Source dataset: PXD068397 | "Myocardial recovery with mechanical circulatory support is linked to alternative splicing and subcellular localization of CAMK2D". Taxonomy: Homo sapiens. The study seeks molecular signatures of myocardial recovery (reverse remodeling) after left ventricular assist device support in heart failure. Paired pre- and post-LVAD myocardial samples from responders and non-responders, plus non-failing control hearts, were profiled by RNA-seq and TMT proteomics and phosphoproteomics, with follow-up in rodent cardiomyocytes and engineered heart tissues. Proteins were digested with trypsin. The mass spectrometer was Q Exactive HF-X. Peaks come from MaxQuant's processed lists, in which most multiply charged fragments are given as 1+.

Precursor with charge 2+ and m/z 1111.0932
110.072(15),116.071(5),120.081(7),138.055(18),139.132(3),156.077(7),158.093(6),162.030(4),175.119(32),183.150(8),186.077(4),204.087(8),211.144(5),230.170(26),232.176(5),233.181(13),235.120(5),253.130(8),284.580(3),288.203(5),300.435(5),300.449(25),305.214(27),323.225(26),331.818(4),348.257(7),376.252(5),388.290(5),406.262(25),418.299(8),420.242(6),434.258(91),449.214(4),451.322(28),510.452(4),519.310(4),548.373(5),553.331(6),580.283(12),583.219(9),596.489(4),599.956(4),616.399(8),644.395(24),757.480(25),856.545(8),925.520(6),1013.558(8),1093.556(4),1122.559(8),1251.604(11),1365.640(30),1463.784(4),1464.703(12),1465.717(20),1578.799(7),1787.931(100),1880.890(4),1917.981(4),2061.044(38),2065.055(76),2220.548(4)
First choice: [TMTpro]-EPLLVNESLNVENSGFR
Match confidence: very high, 99%
Modifications: a TMTpro tag on the N-terminus | Chemical formula: C91[13C]7H158N24[15N]2O32 | Intensity explained: 51% | Cleavages seen: 8 of 16 | Protein: Biorientation of chromosomes in cell division protein 1-like 1 (BOD1L1, Q8NFC6) | Measured neutral mass: 2220.172 Da
Peaks accounted for: {"120.081": "imm. F", "158.093": "y1-NH3", "175.119": "y1", "183.150": "internal PL-CO", "211.144": "internal PL", "305.214": "tag ion", "406.262": "a1", "434.258": "b1", "449.214": "y4-NH3", "580.283": "y5", "616.399": "a3", "644.395": "b3", "757.480": "b4", "856.545": "b5", "1122.559": "y10", "1251.604": "y11", "1365.640": "y12", "1464.703": "y13", "1465.717": "y13 isotope", "1787.931": "y16"}